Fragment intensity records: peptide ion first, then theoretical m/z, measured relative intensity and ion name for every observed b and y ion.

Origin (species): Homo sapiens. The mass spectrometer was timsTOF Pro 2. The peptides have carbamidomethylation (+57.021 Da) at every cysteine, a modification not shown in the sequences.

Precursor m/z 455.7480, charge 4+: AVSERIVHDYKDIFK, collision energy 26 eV
407.265	62	y3+
464.742	63	y7++
522.292	100	y4+
543.289	38	b5+
650.387	49	y5+
813.451	27	y6+
837.436	48	b14++
928.477	54	y7+
1065.536	44	y8+

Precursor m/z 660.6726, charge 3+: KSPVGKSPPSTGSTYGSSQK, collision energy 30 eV
469.277	62	b5+
506.257	37	y5+
669.320	100	y6+
684.404	49	b7+
882.942	73	y18++
917.453	78	b19++
926.458	45	y19++
1123.611	65	b12+
1296.607	57	y13+

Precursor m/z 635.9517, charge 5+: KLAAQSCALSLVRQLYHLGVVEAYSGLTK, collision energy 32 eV
334.684	100	y6++
361.245	51	y3+
505.298	38	y5+
668.361	56	y6+
739.398	43	y7+
830.419	32	b8+
1027.072	27	b18++
1105.117	49	b20++

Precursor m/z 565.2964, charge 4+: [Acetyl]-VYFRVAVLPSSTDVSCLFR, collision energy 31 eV
439.250	88	b7++
544.319	79	b9++
631.351	56	b11++
682.334	100	y5+
691.343	51	y12++
740.877	89	y13++
776.395	23	y14++
778.425	56	b6+
832.438	97	b15++
877.493	51	b7+
912.453	80	b16++
1381.678	28	y12+

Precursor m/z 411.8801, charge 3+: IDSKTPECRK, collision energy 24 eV
463.245	30	y3+
503.261	55	y8++
560.774	100	y9++
689.340	35	y5+
790.388	45	y6+

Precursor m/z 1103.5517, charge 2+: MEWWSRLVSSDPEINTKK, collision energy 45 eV
829.478	100	y7+
944.505	25	y8+
1031.537	82	y9+
1088.535	48	b8+
1217.637	66	y11+
1377.626	20	b11+